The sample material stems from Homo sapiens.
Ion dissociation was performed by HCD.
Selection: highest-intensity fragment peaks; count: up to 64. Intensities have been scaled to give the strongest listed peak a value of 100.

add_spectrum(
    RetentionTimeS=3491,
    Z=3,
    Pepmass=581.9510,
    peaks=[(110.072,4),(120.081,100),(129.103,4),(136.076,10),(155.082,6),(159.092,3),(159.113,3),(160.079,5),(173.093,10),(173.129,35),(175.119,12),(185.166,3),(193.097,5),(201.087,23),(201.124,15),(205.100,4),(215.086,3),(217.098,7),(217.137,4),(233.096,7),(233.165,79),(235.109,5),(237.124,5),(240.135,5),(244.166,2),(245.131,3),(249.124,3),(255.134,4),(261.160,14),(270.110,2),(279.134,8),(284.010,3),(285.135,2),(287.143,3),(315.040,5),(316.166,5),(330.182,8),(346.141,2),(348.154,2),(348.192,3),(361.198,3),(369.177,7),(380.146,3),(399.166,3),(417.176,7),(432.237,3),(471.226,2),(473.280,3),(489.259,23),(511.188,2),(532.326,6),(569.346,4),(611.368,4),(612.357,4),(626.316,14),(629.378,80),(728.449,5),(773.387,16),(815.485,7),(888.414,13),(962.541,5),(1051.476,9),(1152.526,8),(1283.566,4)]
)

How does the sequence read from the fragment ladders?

The uncharged mass of the precursor at m/z 581.9510 (3+) is 1742.831 Da.

Series: y; read from: C-terminus; start: water plus a proton (19.018):
y1 175.119: +156.101 = R
y2 361.198: +186.079 = W
y3 432.237: +71.039 = A
y4 489.259: +57.022 = G
y5 626.316: +137.057 = H
y6 773.387: +147.071 = F
y7 888.414: +115.027 = D
y8 1051.476: +163.062 = Y
y9 1152.526: +101.050 = T
y10 1283.566: +131.040 = M
Remaining mass between the last y ion and MH+: 460.27 = an open gap

The b-ion series, read from the N-terminus, with a start of 1.007 (one proton):
b2 261.160: +260.153 = tentatively F + L/I, order unknown
b3 348.192: +87.032 = S

Between the cleavages of b 348.192 and y 1283.566, by the precursor mass: 113.09 = L/I

That gives <260.153>SLMTYDFHGAWR; these steps do not settle the rest. L = Leu or Ile.

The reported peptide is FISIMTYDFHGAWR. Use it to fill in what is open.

260.153: FI, 260.152 by calculation
Its calculated mass is 1742.824 Da, and the precursor gives 1742.831.

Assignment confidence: 0.99
Fragment annotation: {"imm H": 110.072, "imm F": 120.081, "imm Y": 136.076, "imm W": 159.092, "int. IS-CO": 173.129, "y1": 175.119, "int. IS": 201.124, "int. MT-CO": 205.100, "int. MT-H2O": 215.086, "int. MT": 233.096, "a2": 233.165, "y4 2+": 245.131, "b2": 261.160, "int. FH": 285.135, "b3-H2O": 330.182, "b3": 348.192, "y2": 361.198, "int. TYD": 380.146, "y3": 432.237, "y4": 489.259, "int. MTYD": 511.188, "y5": 626.316, "y6": 773.387, "y7": 888.414, "y8": 1051.476, "y9": 1152.526, "y10": 1283.566}